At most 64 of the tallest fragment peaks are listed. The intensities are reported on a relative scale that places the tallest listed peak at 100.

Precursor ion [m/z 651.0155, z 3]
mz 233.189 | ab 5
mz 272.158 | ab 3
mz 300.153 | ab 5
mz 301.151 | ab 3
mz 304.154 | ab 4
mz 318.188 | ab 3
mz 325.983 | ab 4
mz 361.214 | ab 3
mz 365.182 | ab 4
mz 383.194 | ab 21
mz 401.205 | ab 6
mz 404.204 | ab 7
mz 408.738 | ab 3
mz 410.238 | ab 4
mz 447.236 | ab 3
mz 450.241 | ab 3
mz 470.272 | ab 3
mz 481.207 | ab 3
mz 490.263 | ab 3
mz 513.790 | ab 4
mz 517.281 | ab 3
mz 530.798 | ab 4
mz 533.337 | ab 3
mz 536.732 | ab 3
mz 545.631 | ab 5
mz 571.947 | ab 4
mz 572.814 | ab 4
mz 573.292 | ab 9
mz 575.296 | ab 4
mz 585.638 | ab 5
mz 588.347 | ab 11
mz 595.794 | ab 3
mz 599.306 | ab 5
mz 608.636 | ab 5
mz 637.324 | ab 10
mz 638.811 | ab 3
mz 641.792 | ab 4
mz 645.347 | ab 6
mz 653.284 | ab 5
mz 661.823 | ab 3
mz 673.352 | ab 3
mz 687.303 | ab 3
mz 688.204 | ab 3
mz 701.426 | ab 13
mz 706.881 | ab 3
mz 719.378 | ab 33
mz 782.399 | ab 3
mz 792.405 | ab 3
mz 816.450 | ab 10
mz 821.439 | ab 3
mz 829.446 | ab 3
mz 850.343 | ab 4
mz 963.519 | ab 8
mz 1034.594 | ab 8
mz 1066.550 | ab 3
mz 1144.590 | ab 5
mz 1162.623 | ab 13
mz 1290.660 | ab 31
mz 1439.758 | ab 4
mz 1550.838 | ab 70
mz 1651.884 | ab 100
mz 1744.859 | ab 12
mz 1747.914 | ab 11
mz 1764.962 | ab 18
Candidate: DALTLFQQAFDLKGVER (confidence 0.99)
Modifications: none
Molecular formula: C88H139N23O27
Calculated mass: 1950.0211 Da
Cleavages seen: 10 of 16
Order not shown by the fragments: D1-A2, Q8-A9, K13-R17
Assignments: 1651.884 [y14], 1550.838 [y13], 719.378 [y12^2], 1290.660 [y11], 383.194 [b4-H2O], 1764.962 [y15], 1162.623 [y10], 701.426 [y6], 1747.914 [y15-NH3], 588.347 [y5], 816.450 [y7], 637.324 [y11-NH3^2], 573.292 [y10-NH3^2], 963.519 [y8], 401.205 [b4], 645.347 [prec-NH3^3], 300.153 [b3], 1144.590 [y10-H2O], 572.814 [y10-H2O^2], 408.738 [y7^2], 490.263 [int. TLFQ], 272.158 [a3], 517.281 [int. LFQQ]

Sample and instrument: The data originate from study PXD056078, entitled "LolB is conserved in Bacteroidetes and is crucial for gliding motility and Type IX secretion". Material from Flavobacterium johnsoniae was analysed. The digestion used trypsin. The instrument was timsTOF Pro.